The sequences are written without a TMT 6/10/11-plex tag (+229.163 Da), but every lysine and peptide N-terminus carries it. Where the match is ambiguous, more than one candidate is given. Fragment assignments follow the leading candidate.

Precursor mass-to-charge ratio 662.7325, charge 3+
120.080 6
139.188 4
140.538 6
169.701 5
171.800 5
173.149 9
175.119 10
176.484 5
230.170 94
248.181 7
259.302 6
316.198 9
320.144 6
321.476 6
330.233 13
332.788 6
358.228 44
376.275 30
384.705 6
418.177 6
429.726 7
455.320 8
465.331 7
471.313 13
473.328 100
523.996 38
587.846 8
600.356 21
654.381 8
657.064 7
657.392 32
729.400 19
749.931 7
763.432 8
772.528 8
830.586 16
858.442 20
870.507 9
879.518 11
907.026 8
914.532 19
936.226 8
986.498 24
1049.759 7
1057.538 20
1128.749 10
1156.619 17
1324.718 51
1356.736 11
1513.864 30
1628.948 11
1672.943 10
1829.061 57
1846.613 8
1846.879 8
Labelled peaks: 230.17 is whole tag, 330.23 is a1, 358.23 is b1, 376.28 is y1, 455.32 is y2-18, 465.33 is y4(2+), 471.31 is b2, 473.33 is y2, 600.36 is b3, 729.40 is b4, 749.93 is y9-17(2+), 830.59 is y3, 858.44 is b5, 986.50 is b6, 1057.54 is b7, 1128.75 is y6, 1513.86 is b9, 1628.95 is y10
Proposed peptide: QLEEEQAVKPK, 0.99
Error: -0.5 ppm
Explained intensity: 52%
Cleavages seen: 10 of 10
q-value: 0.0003
Order not shown by the fragments: none

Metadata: This one is from Canis lupus familiaris. APEX2 biotin-phenol labelling, SP3 digestion with trypsin, TMT10plex labelling, high-pH fractionation into 6 fractions, nanoLC on Orbitrap Fusion Lumos, data-dependent acquisition. The sample: strain: MDCK-II. Protease: trypsin. MS instrument: Orbitrap Fusion Lumos.